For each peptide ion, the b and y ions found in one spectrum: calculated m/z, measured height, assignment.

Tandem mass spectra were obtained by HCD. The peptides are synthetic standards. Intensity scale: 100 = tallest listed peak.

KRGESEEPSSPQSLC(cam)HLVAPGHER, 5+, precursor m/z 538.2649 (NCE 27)
175.119	5 "y1"
221.114	8 "y3++"
279.653	1 "b5++"
285.203	1 "b2"
298.151	37 "y5++"
304.162	6 "y2"
333.670	8 "y6++"
339.186	3 "y9+++"
344.175	15 "b6++"
383.204	3 "y7++"
392.529	4 "y10+++"
395.523	1 "b11+++"
408.696	94 "b7++"
430.224	2 "y11+++"
438.209	2 "b12+++"
439.746	4 "y8++"
441.220	7 "y3"
457.222	25 "b8++"
459.235	6 "y12+++"
467.220	2 "b13+++"
471.267	5 "b4"
498.242	15 "y4"
500.738	19 "b9++"
501.921	2 "y13+++"
508.275	12 "y9++"
534.272	100 "y14+++"
544.254	56 "b10++"
558.299	4 "b5"
563.283	20 "y15+++"
588.291	20 "y10++"
592.293	9 "y16+++"
592.781	6 "b11++"
595.295	55 "y5"
603.944	7 "b16+++"
624.644	96 "y17+++"
641.639	12 "b17+++"
644.833	8 "y11++"
656.810	6 "b12++"
666.332	31 "y6"
674.662	6 "b18+++"
687.342	20 "b6"
688.349	56 "y12++"
698.341	8 "b19+++"
700.326	6 "b13++"
752.378	11 "y13++"
756.868	3 "b14++"
765.400	21 "y7"
800.904	36 "y14++"
816.385	62 "b7"
836.883	3 "b15++"
838.399	1 "b23+++"
844.420	13 "y15++"
878.484	8 "y8"
887.936	11 "y16++"
905.413	2 "b16++"
936.463	2 "y17++"
1000.469	1 "b9"
1011.489	1 "b18++"
1015.543	3 "y9"
1087.501	3 "b10"

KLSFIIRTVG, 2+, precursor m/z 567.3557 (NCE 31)
242.186	10 "b2"
329.218	3 "b3"
429.782	2 "b7++"
432.257	4 "y4"
480.305	5 "b8++"
529.840	3 "b9++"
545.341	12 "y5"
658.425	16 "y6"
805.493	19 "y7"
892.525	100 "y8"
1005.609	44 "y9"

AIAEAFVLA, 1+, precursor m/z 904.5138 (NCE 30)
185.128	23 "b2"
203.139	12 "y2"
256.166	28 "b3"
385.208	53 "b4"
456.245	71 "b5"
603.314	100 "b6"
702.382	48 "b7"
815.466	8 "b8"

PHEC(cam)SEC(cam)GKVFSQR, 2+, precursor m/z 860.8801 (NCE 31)
175.119	10 "y1"
235.119	86 "b2"
303.178	3 "y2"
364.162	23 "b3"
390.210	12 "y3"
524.192	9 "b4"
537.278	22 "y4"
611.224	5 "b5"
636.346	18 "y5"
679.303	5 "y11++"
740.267	8 "b6"
743.824	34 "y12++"
764.441	3 "y6"
812.354	100 "y13++"
821.463	14 "y7"
900.297	6 "b7"
957.319	3 "b8"
981.493	21 "y8"
1085.414	8 "b9"
1110.536	10 "y9"
1184.482	7 "b10"
1197.568	20 "y10"
1331.551	5 "b11"
1357.599	48 "y11"
1486.641	58 "y12"
1546.641	2 "b13"

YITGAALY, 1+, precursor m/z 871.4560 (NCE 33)
182.081	11 "y1"
277.155	63 "b2"
295.165	42 "y2"
366.202	6 "y3"
378.202	26 "b3"
435.224	20 "b4"
506.261	58 "b5"
577.298	100 "b6"
595.309	7 "y6"
690.382	11 "b7"

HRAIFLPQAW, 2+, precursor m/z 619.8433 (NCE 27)
205.097	19 "y1"
276.134	21 "y2"
294.167	3 "b2"
313.182	1 "b5++"
369.724	11 "b6++"
404.193	2 "y3"
418.250	16 "b7++"
478.288	8 "b4"
482.280	58 "b8++"
501.246	38 "y4"
517.798	41 "b9++"
614.330	5 "y5"
625.357	14 "b5"
738.441	100 "b6"
835.494	2 "b7"
963.552	29 "b8"
1034.589	18 "b9"

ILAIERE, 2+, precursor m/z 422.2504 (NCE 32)
227.175	14 "b2"
298.213	2 "b3"
304.162	6 "y2"
433.204	7 "y3"
546.288	14 "y4"
617.325	100 "y5"
730.409	34 "y6"

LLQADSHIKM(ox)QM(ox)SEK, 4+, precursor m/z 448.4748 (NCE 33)
147.113	68 "y1"
227.175	53 "b2"
276.155	12 "y2"
363.187	32 "y3"
388.523	12 "y9+++"
393.162	6 "y6++"
417.534	26 "y10+++"
455.876	6 "y11+++"
457.210	29 "y7++"
479.555	24 "y12+++"
510.223	26 "y4"
513.752	29 "y8++"
548.929	6 "b14+++"
582.281	24 "y9++"
625.797	47 "y10++"
638.281	21 "y5"
683.310	35 "y11++"
718.829	100 "y12++"
782.858	21 "y13++"
785.317	21 "y6"
913.412	29 "y7"
1026.496	9 "y8"

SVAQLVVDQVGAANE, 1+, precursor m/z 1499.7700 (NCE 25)
187.108	2 "b2"
258.145	1 "b3"
262.103	1 "y2"
333.140	1 "y3"
386.203	9 "b4"
404.178	1 "y4"
461.199	10 "y5"
499.287	30 "b5"
560.267	12 "y6"
598.356	62 "b6"
688.326	18 "y7"
697.424	40 "b7"
803.353	17 "y8"
812.451	23 "b8"
902.421	18 "y9"
940.510	69 "b9"
1001.490	7 "y10"
1039.578	100 "b10"
1096.600	24 "b11"
1114.574	4 "y11"
1167.637	32 "b12"
1238.674	25 "b13"
1242.632	2 "y12"
1313.670	3 "y13"
1352.717	3 "b14"

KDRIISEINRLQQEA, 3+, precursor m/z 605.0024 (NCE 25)
219.098	15 "y2"
347.156	15 "y3"
421.740	15 "b7++"
478.282	20 "b8++"
588.299	5 "y5"
613.354	25 "b10++"
626.398	5 "b5"
669.896	30 "b11++"
733.926	100 "b12++"
797.955	90 "b13++"
842.473	10 "b7"
858.443	15 "y7"
862.476	30 "b14++"

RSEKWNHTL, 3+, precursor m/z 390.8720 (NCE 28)
132.102	14 "y1"
233.150	20 "y2"
244.140	15 "b2"
335.669	3 "y5++"
344.182	6 "b5++"
370.208	10 "y3"
373.183	35 "b3"
469.733	100 "b7++"
484.251	21 "y4"
501.278	30 "b4"
520.257	22 "b8++"
670.331	11 "y5"
687.357	3 "b5"
801.400	7 "b6"